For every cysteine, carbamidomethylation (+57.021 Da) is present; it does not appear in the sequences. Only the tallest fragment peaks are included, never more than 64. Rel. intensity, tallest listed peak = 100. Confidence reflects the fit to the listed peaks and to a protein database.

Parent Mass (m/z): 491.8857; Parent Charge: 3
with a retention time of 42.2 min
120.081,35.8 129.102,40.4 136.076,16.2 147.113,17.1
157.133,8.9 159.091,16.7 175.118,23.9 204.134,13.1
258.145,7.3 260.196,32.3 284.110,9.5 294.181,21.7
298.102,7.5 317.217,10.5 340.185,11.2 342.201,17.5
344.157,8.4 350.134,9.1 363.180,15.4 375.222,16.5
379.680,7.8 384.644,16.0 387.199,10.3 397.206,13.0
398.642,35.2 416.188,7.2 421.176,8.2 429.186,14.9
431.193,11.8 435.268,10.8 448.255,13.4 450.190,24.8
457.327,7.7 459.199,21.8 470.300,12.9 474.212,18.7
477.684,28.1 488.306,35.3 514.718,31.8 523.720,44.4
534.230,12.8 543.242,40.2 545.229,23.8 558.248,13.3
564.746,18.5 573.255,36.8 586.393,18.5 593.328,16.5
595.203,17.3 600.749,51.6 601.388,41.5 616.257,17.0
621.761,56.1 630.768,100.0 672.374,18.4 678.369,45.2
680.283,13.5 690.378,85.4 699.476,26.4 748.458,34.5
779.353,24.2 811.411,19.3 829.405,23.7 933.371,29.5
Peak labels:
- y1 +R, 175.118
- y3 +FL, 435.268
- y5 +WG, 678.369
- y8++ +E[Cation:Ca]SN, 523.720
- y9++ +V, 573.255
- y10++ +D, 630.768
- b6, 595.203
- y8-H2O++, 514.718
- y9-NH3++, 564.746
- y10-H2O++, 621.761
- F immonium, 120.081
- W immonium, 159.091
Proposed peptides:
  GGVDVESNWGFLR and a calcium ion in place of two protons (+37.947 Da), position not fixed by the fragments, probability 0.90
Observed mass: 1472.635 Da

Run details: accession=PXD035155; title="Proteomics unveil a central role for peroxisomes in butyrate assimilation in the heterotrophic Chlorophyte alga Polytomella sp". Taxon: Polytomella sp. SAG 198.80. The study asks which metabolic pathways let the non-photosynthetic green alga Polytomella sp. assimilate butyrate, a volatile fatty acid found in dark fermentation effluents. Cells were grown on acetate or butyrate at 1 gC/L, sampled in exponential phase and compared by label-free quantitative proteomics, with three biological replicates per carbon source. Experimental condition: strain: SAG 198.80; material: cells; medium: HBP medium with butyrate (1 gC/L); time: exponential growth phase. Proteins were cut into peptides with trypsin. Analysis was carried out on Q Exactive HF.